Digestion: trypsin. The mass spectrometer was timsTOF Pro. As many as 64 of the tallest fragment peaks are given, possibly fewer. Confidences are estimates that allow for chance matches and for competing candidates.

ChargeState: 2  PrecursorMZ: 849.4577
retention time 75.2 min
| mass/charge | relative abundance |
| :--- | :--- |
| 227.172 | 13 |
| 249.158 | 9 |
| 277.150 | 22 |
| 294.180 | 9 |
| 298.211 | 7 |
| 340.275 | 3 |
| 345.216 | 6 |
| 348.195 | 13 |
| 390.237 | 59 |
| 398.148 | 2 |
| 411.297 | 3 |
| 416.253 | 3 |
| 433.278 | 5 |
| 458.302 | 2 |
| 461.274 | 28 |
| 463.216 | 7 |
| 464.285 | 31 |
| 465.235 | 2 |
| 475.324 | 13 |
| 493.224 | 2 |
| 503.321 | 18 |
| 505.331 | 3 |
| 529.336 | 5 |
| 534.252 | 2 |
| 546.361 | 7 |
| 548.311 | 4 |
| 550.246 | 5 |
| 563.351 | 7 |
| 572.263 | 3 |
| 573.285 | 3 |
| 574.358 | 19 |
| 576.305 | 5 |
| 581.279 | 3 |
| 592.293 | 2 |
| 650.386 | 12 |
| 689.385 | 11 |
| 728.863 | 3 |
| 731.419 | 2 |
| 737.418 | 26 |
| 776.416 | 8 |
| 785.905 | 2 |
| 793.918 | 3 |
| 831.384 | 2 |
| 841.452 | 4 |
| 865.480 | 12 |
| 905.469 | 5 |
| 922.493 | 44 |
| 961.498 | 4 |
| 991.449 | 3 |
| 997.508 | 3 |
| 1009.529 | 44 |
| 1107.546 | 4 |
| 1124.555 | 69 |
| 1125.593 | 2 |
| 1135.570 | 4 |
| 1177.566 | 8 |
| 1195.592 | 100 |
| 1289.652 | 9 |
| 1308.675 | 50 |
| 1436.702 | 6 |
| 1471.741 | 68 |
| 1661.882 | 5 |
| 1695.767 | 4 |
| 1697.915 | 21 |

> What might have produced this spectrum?
* ILYLADSGQSSVGLFK - 99%

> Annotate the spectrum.
294.18	y2+
464.29	y4+
563.35	y5+
650.39	y6+
737.42	y7+
865.48	y8+
922.49	y9+
1009.53	y10+
1124.56	y11+
1195.59	y12+
1308.68	y13+
1471.74	y14+
227.17	b2+
390.24	b3+
503.32	b4+
574.36	b5+
689.39	b6+
776.42	b7+
961.50	b9+
1135.57	b11+
277.15	y2-NH3+
905.47	y9-NH3+
475.32	a4+
546.36	a5+
1697.92	precursor+
461.27	int(LYLA)
463.22	int(YLAD)

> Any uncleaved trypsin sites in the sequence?
No, none.

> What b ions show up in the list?
b2, b3, b4, b5, b6, b7, b9 and b11.

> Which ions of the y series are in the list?
y2, y4, y5, y6, y7, y8, y9, y10, y11, y12, y13 and y14.